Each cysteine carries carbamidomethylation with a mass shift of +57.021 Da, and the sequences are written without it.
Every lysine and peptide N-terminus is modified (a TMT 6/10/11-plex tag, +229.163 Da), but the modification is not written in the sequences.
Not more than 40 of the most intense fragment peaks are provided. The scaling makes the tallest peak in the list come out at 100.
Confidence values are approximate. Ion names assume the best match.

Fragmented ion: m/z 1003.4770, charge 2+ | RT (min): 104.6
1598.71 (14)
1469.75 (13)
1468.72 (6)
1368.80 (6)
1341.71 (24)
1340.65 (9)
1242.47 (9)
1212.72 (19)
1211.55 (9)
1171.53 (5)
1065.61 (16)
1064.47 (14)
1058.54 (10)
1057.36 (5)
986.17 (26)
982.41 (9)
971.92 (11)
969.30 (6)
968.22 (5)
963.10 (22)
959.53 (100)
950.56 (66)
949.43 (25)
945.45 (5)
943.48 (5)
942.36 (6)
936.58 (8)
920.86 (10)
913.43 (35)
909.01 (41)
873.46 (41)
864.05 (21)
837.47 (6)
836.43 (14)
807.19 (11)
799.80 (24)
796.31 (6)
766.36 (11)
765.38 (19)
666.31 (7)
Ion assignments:
ion	m/z
b4	765.38
b4 13C	766.36
b5	836.43
b5 13C	837.47
y8	942.36
b6	949.43
y9	1057.36
b7	1064.47
b8	1211.55
b9 or y12	1340.65
b10	1468.72
Peptide call: LCYVALDFEQEM[+15.9949]ATA (confidence 90%)
Chemical formula: C85[13C]4H137N18[15N]O29S2
Calculated monoisotopic mass: 2004.9376 Da
Mass error: +0.9 ppm
Bond coverage: 6 of 14
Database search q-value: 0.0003
Observed mass: 2004.939 Da
Cleavage: one end was not made by the enzyme
Stretches of unproven order: L1-V4, E9-Q10, E11-A15

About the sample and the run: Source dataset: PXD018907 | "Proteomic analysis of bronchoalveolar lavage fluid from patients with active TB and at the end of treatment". The specimen is from Homo sapiens. Exploratory study of the host proteome in bronchoalveolar lavage fluid supernatant from tuberculosis patients, comparing active pretreatment TB cases with clinically cured patients at the end of standard 6-month therapy (one of whom later relapsed). All ten patient samples were multiplexed in a single TMT 10-plex set and fractionated into 10 fractions before LC-MS. Experimental condition: material: bronchoalveolar lavage fluid supernatant; mixed groups: active TB pretreatment and end of treatment in one TMT set; extract: albumin and IgG depleted, C18 StageTip fractionated peptides; fraction: fraction 3. enzyme=trypsin. Measured on Orbitrap Fusion Lumos (CID). Low-resolution MS/MS; allow 0.5 m/z on fragment masses.